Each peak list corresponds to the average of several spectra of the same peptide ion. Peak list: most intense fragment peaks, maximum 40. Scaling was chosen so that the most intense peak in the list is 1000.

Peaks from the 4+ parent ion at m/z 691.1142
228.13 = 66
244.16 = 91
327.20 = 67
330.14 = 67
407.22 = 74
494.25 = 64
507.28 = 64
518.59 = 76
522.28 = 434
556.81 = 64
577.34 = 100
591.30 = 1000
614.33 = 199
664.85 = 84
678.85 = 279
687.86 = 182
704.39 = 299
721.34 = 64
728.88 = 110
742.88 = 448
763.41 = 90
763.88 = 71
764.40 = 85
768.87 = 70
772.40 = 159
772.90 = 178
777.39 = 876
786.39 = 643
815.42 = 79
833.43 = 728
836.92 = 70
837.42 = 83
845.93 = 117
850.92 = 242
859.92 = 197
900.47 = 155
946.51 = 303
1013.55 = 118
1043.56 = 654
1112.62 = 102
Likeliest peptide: LNVLHWHIVDEQSFPIEIPSYPK (confident, 99%)
Mods: none; Calculated mass: 2760.4275 Da; Order taken from the database: L1-N2, L4-H5, P22-K23
Fragment assignments:
y(2): 244.16
y(3): 407.22
y(4): 494.25
y(5): 591.30
y(6): 704.39
y(7): 833.43
y(8): 946.51
y(9): 1043.56
y(9)++: 522.28
b(2): 228.13
b(3): 327.20
b(5): 577.34
b(6): 763.41
b(7): 900.47
b(8): 1013.55
b(8)++: 507.28
b(9): 1112.62
b(9)++: 556.81
b(10)++: 614.33
b(11)++: 678.85
b(12)++: 742.88
b(13)++: 786.39
b(14)++: 859.92
y(7)-H2O: 815.42
b(13)-H2O++: 777.39
b(14)-H2O++: 850.92
b(6) 13C: 764.40

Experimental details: Taxonomy: Zea mays. Spectra were acquired by CID fragmentation.